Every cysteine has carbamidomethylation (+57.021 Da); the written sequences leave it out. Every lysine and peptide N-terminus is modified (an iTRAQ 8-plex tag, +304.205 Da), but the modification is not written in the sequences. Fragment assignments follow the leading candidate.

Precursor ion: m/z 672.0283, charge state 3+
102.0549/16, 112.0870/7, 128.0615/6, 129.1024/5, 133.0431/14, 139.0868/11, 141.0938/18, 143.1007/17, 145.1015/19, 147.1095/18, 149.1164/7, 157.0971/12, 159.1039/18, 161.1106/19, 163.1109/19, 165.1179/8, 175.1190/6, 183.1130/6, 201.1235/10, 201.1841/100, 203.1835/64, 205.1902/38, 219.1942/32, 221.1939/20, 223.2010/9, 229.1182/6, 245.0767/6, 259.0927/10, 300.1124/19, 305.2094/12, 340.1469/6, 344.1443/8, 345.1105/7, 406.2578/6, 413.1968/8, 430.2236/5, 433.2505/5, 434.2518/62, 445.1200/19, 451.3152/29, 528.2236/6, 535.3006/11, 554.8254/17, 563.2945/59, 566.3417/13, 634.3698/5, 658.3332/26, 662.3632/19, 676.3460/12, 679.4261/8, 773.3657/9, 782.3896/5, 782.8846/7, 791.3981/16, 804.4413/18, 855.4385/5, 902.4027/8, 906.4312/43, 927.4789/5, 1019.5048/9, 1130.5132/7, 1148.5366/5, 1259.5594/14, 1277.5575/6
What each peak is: [(451.3152, "y1"), (566.3417, "y2"), (679.4261, "y3"), (554.8254, "y6^2"), (434.2518, "b1"), (563.2945, "b2"), (662.3632, "b3"), (791.3981, "b4"), (906.4312, "b5"), (1019.5048, "b6"), (406.2578, "a1"), (535.3006, "a2"), (634.3698, "a3"), (344.1443, "internal-VED"), (430.2236, "internal-LCR"), (102.0549, "Imm-E"), (112.0870, "Imm-R-NH3"), (133.0431, "Imm-C(cam)"), (305.2094, "whole tag")]
Assignment: EEVEDLCRLDK
P(correct): 99%
Chemical formula: C71[13C]14H144N22[15N]2O29S
Calculated monoisotopic mass: 2013.0662 Da
Matched intensity: 35%
Cleavages seen: 9 of 10
Protein match: Delta-1-pyrroline-5-carboxylate synthase (Aldh18a1, A0A8I6AAN3)
Residues the ladder does not order: C7-R8

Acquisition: This sample is of Rattus rattus origin. The sample: material: INS-1E insulinoma cells; strain: INS-1E. The proteins had been digested by trypsin. Instrument = LTQ Orbitrap Velos; fragmentation = HCD.